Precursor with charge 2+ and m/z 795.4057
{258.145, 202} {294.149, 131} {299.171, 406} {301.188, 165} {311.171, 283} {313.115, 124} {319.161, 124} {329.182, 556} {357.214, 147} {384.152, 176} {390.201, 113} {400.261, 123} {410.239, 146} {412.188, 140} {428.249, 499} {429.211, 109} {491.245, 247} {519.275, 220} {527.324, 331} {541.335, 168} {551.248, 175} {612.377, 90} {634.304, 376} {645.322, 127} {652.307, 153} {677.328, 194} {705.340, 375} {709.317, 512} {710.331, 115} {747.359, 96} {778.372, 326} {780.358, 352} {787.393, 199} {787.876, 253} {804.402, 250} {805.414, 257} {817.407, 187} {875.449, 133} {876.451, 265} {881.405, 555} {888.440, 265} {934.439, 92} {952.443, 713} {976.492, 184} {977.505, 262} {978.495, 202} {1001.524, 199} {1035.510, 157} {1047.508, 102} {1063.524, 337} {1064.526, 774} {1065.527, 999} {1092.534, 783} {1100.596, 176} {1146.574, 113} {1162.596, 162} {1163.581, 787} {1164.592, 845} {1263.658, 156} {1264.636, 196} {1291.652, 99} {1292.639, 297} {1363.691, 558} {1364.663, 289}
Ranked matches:
- NIAEVSTAVAN[Deamidated]GDLSK (prob. 0.98)
Chemical formula: C66H112N18O27; Precursor mass error: +1.5 ppm; Matched intensity: 13%; Cleavages seen: 9 of 15; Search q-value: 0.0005
Marked peaks:
b3	299.171
y5	519.275
y6	634.304
y7	705.340
y8	804.402
y9	875.449
y10	976.492
y11	1063.524
y12	1162.596

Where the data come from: Organism of origin: Myxococcus xanthus. Cells with biotin 100 µM and cephalexin 35 µg/ml for 4 h; RIPA lysis, streptavidin bead enrichment, on-bead trypsin digest, C18 desalting; nanoLC C18 40 min gradient, Orbitrap Exploris 480, data-dependent acquisition. Conditions of this sample: material: cells; treatment: biotin 100 µM and cephalexin 35 µg/ml; time: 4 h; medium: 1% CTT liquid medium; extract: streptavidin enrichment of biotinylated proteins, on-bead tryptic digest. The proteins were cleaved with trypsin. MS2 spectra: HCD, acquired on Orbitrap Exploris 480.